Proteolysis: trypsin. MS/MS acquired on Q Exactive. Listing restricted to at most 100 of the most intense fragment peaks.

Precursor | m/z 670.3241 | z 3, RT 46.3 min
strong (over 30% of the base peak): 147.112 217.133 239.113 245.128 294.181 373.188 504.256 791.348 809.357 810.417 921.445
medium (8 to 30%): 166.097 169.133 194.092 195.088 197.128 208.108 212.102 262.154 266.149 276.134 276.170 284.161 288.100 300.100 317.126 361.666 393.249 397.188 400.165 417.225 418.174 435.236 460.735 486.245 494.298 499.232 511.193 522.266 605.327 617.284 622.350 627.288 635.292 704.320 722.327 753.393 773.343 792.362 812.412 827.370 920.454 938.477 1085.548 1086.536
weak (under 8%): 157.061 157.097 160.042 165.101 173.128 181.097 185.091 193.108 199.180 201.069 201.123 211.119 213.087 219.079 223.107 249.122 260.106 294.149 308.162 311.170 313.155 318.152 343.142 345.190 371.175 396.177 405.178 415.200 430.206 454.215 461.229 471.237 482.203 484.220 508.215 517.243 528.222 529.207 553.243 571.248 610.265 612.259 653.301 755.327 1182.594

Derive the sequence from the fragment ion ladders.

The neutral mass calculated from the precursor m/z 670.3241 and charge 3+ is 2007.950 Da.

Beginning at water plus a proton (19.018), read the y ions from the C-terminus:
y1 147.112: +128.094 = K
y2 294.181: +147.069 = F
y3 393.249: +99.068 = V
y4 494.298: +101.049 = T
y5 622.350: +128.052 = Q
y6 753.393: +131.043 = M
y7 810.417: +57.024 = G
y8 938.477: +128.060 = Q
y9 1085.548: +147.071 = F
y10 1182.594: +97.046 = P
Difference between MH+ and the last y ion: 826.36 = residues not identified by this step

b ions read from the N-terminal end; the starting point is a proton (1.007):
b2 239.113: +238.106 = a gap that may be H + T (this step gives no order)
b4 435.236: +196.123 = a gap that may be P + V (this step gives no order)
b5 522.266: +87.030 = S
b6 653.301: +131.035 = M
b8 827.370: +174.069 = tentatively S + S

Together the steps give [238.106 Da][196.123 Da]SM[174.069 Da]PFQGMQTVFK, with each open stretch written as its mass.

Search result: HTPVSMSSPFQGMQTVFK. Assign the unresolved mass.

The gap of 238.106 is HT, calculated 238.107.
The gap of 196.123 is PV, calculated 196.121.
The gap of 174.069 is SS, calculated 174.064.
Calculated mass 2007.955 Da; observed 2007.950 Da.

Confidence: 99%
Ion assignments:
147.112	y1
157.097	internal SP-CO
173.128	internal TV-CO
185.091	internal SP
197.128	y3++
201.069	internal SM-H2O
201.123	internal TV
211.119	a2
217.133	internal PF-CO
219.079	internal SM
239.113	b2
245.128	internal PF
260.106	internal MQ
266.149	internal PVS-H2O
276.134	internal FQ
276.170	y2-H2O
284.161	internal PVS
294.181	y2
317.126	internal QGM
318.152	b3-H2O
361.666	b7-H2O++
373.188	internal PFQ
393.249	y3
405.178	internal VSMS
415.200	internal PVSM
417.225	b4-H2O
418.174	internal GMQT
430.206	internal PFQG
435.236	b4
460.735	y8-H2O++
461.229	y8-NH3++
494.298	y4
504.256	b5-H2O
522.266	b5
605.327	y5-NH3
622.350	y5
635.292	b6-H2O
653.301	b6
722.327	b7-H2O
753.393	y6
809.357	b8-H2O
810.417	y7
827.370	b8
921.445	y8-NH3
938.477	y8
1085.548	y9
1182.594	y10